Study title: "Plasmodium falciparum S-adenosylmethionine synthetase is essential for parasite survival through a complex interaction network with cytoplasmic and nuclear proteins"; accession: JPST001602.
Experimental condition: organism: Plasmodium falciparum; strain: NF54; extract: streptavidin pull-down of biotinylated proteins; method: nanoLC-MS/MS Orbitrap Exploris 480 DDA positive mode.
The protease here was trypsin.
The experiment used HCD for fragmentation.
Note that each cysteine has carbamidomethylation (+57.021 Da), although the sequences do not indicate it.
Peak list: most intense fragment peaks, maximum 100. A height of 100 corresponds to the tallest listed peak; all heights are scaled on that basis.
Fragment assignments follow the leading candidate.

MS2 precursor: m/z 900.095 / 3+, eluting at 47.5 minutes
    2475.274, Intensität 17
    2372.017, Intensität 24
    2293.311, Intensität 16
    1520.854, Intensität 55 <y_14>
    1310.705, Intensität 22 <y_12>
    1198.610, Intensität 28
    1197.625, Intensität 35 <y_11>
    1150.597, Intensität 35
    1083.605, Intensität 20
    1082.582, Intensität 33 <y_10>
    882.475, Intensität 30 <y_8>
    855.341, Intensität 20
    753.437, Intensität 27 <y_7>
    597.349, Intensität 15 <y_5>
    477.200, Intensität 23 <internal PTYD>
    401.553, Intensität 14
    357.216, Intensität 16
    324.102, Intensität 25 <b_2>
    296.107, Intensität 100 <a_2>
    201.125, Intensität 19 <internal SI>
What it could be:
1. CYPTYDFACPIIDSIEGVTHALR (prob. 0.90)
Mods: only the fixed ones; Monoisotopic mass: 2697.2567 Da; Cleavages seen: 8 of 22; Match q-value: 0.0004; Stretches of unproven order: C1-Y2, P3-C9, P10-I11, S14-I15, G17-V18, T19-R23